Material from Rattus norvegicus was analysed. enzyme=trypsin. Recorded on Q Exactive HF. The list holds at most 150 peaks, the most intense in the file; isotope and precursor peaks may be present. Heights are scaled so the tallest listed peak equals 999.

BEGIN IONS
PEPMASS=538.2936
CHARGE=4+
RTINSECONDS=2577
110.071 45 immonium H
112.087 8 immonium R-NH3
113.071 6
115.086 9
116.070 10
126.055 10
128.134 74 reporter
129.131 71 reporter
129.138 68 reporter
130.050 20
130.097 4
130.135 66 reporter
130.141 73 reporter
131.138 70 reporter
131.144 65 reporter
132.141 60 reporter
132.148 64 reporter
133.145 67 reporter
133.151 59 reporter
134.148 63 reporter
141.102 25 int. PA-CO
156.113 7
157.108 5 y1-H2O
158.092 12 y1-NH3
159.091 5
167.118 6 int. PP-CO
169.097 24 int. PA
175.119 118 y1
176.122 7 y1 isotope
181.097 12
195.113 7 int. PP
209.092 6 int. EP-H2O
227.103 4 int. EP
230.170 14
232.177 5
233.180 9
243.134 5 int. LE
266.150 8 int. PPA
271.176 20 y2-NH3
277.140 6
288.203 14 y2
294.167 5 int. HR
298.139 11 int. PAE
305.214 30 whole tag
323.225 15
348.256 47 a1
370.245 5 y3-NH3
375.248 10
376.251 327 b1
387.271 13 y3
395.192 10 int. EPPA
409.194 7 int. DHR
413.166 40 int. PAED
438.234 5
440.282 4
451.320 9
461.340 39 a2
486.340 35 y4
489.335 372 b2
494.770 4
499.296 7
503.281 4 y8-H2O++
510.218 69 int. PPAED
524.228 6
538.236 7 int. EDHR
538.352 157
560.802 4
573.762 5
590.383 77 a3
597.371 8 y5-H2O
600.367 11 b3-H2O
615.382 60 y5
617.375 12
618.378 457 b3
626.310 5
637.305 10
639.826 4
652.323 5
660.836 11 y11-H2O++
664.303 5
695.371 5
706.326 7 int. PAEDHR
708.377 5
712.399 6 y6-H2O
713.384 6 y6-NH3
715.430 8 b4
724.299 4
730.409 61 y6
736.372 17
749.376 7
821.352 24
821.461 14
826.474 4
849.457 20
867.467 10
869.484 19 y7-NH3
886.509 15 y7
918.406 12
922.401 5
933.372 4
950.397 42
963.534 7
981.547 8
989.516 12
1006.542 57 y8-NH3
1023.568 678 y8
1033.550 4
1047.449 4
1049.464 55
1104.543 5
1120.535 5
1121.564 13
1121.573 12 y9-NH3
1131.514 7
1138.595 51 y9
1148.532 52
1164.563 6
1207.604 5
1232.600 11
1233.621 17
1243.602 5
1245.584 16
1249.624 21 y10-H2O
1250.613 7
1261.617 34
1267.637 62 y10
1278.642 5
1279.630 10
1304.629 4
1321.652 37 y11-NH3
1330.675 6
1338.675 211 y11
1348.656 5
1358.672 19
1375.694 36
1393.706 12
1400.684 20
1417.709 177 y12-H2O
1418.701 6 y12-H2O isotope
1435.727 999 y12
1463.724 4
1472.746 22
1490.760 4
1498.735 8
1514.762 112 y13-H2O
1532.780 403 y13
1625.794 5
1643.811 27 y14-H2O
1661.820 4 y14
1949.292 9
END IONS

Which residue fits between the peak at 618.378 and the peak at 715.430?
With a residue mass of 97.053, proline (P) matches the gap of 97.052.

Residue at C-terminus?
The residue is arginine (R).

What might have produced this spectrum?
[+304.2071]-ALEPPAEDHRDEVVLR (prob. 0.99)

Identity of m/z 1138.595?
m/z 1138.595 is labelled y9, which refers to the last 9 residues (DHRDEVVLR), charge 1+.